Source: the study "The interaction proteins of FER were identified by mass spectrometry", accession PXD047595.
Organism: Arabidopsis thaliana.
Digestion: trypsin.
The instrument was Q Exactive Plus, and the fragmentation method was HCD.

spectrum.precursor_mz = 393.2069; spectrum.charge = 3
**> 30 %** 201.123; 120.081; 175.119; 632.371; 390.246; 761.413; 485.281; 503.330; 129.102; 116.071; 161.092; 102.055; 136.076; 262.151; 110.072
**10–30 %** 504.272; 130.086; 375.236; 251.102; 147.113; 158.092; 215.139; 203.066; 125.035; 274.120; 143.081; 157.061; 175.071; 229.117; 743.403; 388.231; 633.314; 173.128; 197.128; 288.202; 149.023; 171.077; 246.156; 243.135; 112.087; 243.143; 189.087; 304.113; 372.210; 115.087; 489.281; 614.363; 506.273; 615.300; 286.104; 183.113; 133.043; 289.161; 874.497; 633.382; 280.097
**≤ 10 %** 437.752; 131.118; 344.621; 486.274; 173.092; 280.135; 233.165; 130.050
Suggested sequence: TSDLEEISRK (confidence 99%)
Molecular formula: C48H84N14O20; Precursor mass error: +0.2 ppm; Backbone bonds with an ion: 7 of 9; Observed mass: 1176.599 Da; Stretches of unproven order: T1-S2, S8-R9
Identified fragments:
- y5, 632.371
- y3, 390.246
- y6, 761.413
- y4, 503.330
- y1-18, 129.102
- a2, 161.092
- immonium E, 102.055
- y1-17, 130.086
- y1, 147.113
- y6-18, 743.403
- b2-18, 171.077
- immonium R-17, 112.087
- b2, 189.087
- b3, 304.113
- y6-18^2, 372.210
- y5-18, 614.363
- b3-18, 286.104
- y7, 874.497
- y7^2, 437.752